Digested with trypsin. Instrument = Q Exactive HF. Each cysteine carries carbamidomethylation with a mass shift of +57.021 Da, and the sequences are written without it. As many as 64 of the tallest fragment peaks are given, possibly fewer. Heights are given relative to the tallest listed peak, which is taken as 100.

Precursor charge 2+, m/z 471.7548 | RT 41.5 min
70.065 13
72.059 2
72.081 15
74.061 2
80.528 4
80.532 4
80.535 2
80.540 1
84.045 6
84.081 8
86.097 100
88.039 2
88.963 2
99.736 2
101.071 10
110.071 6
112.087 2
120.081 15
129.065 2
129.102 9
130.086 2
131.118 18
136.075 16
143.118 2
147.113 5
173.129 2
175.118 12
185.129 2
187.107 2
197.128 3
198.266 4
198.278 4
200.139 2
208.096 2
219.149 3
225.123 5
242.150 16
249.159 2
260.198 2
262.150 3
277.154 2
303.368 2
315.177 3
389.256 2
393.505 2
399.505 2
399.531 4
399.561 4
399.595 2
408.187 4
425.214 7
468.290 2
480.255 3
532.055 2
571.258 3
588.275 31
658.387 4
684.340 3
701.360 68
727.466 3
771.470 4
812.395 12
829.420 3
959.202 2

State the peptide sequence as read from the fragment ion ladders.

The precursor ion at m/z 471.7548 carries charge 2+, so its neutral mass is 941.495 Da.

y series (read from the C-terminus; start 19.018, water plus a proton):
y1 175.118: +156.100 = R
y2 262.150: +87.032 = S
y3 425.214: +163.064 = Y
y4 588.275: +163.061 = Y
y5 701.360: +113.085 = L/I
y6 829.420: +128.060 = Q
Going from the last y ion to the whole peptide (MH+): 113.08 = L/I

Matched peptide: LQLYYSR. Calculated mass: 941.497 Da. The steps do not tell L from I, so the letters chosen there are not shown by the ladders.

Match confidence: very high, 99%
Interpreted peaks: 175.118 is y1; 262.150 is y2; 425.214 is y3; 588.275 is y4; 701.360 is y5; 829.420 is y6; 242.150 is b2; 408.187 is y3-NH3; 684.340 is y5-NH3; 812.395 is y6-NH3; 225.123 is b2-NH3; 249.159 is internal LY-CO; 277.154 is internal LY; 84.045 is immonium Q-NH3; 86.097 is immonium L/I; 101.071 is immonium Q; 112.087 is immonium R-NH3; 136.075 is immonium Y